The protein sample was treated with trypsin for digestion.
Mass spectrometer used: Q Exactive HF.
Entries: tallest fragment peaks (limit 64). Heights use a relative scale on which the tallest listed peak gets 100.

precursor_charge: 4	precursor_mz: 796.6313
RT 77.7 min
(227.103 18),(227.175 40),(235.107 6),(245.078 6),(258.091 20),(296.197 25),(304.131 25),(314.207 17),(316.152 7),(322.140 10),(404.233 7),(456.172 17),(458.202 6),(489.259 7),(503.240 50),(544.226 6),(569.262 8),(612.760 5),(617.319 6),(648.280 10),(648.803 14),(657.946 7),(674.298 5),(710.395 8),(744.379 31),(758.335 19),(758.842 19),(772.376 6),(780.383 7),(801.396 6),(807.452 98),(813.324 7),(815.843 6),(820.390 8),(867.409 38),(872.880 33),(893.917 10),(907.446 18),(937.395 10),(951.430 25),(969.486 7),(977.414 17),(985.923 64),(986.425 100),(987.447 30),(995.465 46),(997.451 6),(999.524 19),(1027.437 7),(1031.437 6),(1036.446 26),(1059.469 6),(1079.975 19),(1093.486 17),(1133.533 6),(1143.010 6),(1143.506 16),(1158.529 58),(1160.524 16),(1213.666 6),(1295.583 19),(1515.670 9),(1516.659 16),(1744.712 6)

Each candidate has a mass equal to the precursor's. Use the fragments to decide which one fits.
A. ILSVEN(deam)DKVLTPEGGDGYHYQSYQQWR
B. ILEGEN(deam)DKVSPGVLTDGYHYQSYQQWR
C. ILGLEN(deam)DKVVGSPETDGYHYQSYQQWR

Option: A; peptide: ILSVEN(deam)DKVLTPEGGDGYHYQSYQQWR. Series b and y, matched ions: 20 for A, 11 for B and 11 for C.

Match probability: 0.90
Ions assigned: y16++ isotope at 986.425 | y16++ at 985.923 | y8 at 1158.529 | y7 at 995.465 | b2 at 227.175 | y6 at 867.409 | y14++ at 872.880 | a7 at 744.379 | y17++ at 1036.446 | b3-H2O at 296.197 | b9 at 999.524 | y11++ isotope at 758.842 | y9 at 1295.583 | y11++ at 758.335 | int. PE at 227.103 | y16-NH3++ at 977.414 | b3 at 314.207 | int. PEGGD at 456.172 | y15++ at 937.395 | y11 at 1515.670 | y17-H2O++ at 1027.437 | y5 at 780.383 | y3 at 489.259 | int. SVE at 316.152 | int. EN(deam) at 245.078 | y4 at 617.319 | b7 at 772.376 | y19-H2O++ at 1133.533 | y14 at 1744.712 | b11 at 1213.666 | y12++ at 815.843